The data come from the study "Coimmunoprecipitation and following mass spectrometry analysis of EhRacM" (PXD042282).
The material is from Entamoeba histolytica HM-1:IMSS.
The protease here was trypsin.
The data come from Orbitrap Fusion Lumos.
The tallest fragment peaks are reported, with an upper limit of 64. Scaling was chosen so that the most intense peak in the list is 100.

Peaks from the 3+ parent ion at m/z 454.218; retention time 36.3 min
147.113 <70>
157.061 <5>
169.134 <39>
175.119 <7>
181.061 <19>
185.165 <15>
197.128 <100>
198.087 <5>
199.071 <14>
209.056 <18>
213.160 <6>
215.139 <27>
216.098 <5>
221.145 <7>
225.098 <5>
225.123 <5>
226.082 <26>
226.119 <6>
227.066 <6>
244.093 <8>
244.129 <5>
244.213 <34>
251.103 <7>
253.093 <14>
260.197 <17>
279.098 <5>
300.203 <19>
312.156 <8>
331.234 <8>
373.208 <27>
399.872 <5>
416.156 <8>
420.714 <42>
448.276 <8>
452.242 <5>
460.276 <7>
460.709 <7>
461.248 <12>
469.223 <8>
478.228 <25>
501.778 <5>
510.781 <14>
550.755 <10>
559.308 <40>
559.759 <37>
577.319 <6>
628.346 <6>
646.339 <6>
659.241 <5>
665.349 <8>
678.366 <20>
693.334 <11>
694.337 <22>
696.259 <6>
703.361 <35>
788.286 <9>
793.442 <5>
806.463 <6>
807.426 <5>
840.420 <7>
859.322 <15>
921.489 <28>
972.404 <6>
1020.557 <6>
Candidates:
#1 EIYDHGGEEALK, 0.99
Modifications: none | Monoisotopic mass: 1359.6307 Da | Bond coverage: 9 of 11 | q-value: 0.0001 | Taxon: Entamoeba histolytica | Observed mass: 1359.632 Da
Fragment matches:
y1 147.113
y2 260.197
y3 331.234
y4 460.276
y6 646.339
y7 703.361
y8 840.420
y8++ 420.714
y9++ 478.228
y10++ 559.759
y9-H2O++ 469.223
y10-H2O++ 550.755
b2-H2O 225.123
a2 215.139
YDH internal 416.156
Likely interfering peptide: ENPVDKTESTLK (3+), giving b2 244.093, y4 448.276, y5 577.319, y6 678.366, y7 806.463, y8 921.489, y9 1020.557